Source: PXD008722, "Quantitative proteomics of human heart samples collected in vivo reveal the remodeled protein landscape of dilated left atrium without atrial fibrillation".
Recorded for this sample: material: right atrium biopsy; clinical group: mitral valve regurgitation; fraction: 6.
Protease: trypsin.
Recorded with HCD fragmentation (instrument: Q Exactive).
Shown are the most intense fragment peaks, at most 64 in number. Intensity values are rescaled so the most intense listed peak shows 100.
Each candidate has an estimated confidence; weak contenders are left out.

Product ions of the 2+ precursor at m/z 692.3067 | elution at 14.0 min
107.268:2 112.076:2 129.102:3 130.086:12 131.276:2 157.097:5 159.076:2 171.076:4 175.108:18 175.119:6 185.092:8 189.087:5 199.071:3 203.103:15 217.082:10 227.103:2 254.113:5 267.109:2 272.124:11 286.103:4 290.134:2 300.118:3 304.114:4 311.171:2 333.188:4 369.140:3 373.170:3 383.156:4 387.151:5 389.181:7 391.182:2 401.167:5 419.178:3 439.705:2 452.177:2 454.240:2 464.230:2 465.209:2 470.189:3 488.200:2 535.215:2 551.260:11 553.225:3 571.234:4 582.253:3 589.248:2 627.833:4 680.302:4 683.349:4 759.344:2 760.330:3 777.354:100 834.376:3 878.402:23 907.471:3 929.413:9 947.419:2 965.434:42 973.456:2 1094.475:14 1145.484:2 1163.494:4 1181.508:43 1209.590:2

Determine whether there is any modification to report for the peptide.
Modifications to report: none.

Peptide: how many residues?
Residue count: 13.

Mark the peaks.
175.119 y1, 333.188 y3, 464.230 y4, 551.260 y5, 680.302 y6, 777.354 y7, 389.181 y7++, 878.402 y8, 439.705 y8++, 965.434 y9, 1094.475 y10, 1181.508 y11, 203.103 b2, 290.134 b3, 419.178 b4, 759.344 y7-H2O, 760.330 y7-NH3, 947.419 y9-H2O, 1163.494 y11-H2O, 582.253 y11-H2O++, 185.092 b2-H2O, 272.124 b3-H2O, 401.167 b4-H2O, 488.200 b5-H2O, 589.248 b6-H2O, 175.108 a2, 391.182 a4, 159.076 internal SA, 171.076 internal TS-H2O, 189.087 internal TS, 199.071 internal SE-H2O, 217.082 internal SE, 227.103 internal PE, 286.103 internal SES-H2O, 304.114 internal SES

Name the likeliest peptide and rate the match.
TTSESTPESMSAR [0.99]